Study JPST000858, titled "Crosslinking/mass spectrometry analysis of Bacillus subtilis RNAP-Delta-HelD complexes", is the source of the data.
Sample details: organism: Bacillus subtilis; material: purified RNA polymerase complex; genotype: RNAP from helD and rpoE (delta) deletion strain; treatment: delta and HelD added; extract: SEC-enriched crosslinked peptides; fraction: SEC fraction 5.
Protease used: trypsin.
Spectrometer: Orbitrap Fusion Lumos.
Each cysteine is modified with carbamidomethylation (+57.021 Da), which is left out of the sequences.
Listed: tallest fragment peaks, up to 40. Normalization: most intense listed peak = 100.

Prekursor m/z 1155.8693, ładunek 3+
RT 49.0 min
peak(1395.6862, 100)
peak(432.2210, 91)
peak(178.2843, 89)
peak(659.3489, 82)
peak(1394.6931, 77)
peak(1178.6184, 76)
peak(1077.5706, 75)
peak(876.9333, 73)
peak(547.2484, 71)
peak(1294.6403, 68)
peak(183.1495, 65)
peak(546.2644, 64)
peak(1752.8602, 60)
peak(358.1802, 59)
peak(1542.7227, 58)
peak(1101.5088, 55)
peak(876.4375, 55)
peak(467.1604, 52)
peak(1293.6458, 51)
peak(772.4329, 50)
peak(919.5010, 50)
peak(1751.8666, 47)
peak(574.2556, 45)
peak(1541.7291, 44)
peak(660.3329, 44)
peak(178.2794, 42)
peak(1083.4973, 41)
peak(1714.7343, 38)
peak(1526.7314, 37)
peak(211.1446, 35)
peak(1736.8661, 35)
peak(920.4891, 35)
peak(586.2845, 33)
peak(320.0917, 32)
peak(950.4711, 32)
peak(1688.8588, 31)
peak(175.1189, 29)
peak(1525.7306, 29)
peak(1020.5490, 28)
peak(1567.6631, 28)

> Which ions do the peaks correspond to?
175.12 [y1], 183.15 [int(PI-CO)], 211.14 [int(PI)], 320.09 [int(M(+15.99)GD)], 358.18 [int(PIM(+15.99))], 432.22 [y4], 467.16 [int(FM(+15.99)GD)], 546.26 [y5], 574.26 [int(PIM(+15.99)TD)], 659.35 [y6], 772.43 [y7], 876.44 [y16 2+], 876.93 [y16 2+ M+1], 919.50 [y8], 1020.55 [y9], 1077.57 [y10], 1083.50 [b10-H2O], 1101.51 [b10], 1178.62 [y11], 1293.65 [y12], 1294.64 [y12 M+1], 1394.69 [y13], 1395.69 [y13 M+1], 1541.73 [y14], 1542.72 [y14 M+1], 1567.66 [b14], 1714.73 [b15], 1751.87 [y16], 1752.86 [y16 M+1]

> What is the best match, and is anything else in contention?
ETGEVKDQDVFM(+15.99)GDFPIM(+15.99)TDTGTFIINGAER (secure)